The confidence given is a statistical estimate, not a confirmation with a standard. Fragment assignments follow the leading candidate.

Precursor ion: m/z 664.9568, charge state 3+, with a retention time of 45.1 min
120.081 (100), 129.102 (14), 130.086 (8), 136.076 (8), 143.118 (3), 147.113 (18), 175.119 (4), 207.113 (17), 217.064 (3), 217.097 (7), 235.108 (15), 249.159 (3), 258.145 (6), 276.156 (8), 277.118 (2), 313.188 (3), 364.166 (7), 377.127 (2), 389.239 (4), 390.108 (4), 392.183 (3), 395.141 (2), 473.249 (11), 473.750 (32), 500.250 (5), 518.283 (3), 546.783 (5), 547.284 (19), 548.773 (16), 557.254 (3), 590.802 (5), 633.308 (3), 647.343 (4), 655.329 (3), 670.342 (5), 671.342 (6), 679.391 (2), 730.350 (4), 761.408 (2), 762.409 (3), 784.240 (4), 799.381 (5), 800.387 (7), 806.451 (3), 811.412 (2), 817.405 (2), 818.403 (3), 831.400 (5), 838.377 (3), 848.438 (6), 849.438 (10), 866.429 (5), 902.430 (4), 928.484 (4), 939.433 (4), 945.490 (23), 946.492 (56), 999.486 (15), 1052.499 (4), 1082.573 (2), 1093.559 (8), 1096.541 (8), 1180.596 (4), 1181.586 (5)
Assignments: y1 +R (175.12) | y6 (730.35) | y7 +T (831.40) | y8 +A (902.43) | y9 +P (999.49) | y9^2 (500.25) | y10 +P (1096.54) | y10^2 (548.77) | b3 +C[Carbamidomethyl]SF (395.14) | b7 (784.24) | b3-18 (377.13) | int C[Carbamidomethyl]GGD (390.11) | immonium F (120.08)
Proposed peptide: C[Carbamidomethyl]SFC[Carbamidomethyl]GGDIPPATGMMHVR [very likely]
Modified residues: carbamidomethylation on C1 and carbamidomethylation on C4
Formula: C82H129N25O25S4
Calculated monoisotopic mass: 1991.8474 Da
Intensity explained: 31%
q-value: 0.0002

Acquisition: Sample details: organism: Metallosphaera javensis; material: whole cells; treatment: none (host monoculture). The digesting enzyme was trypsin. Data were collected with HCD fragmentation on Orbitrap Exploris 480.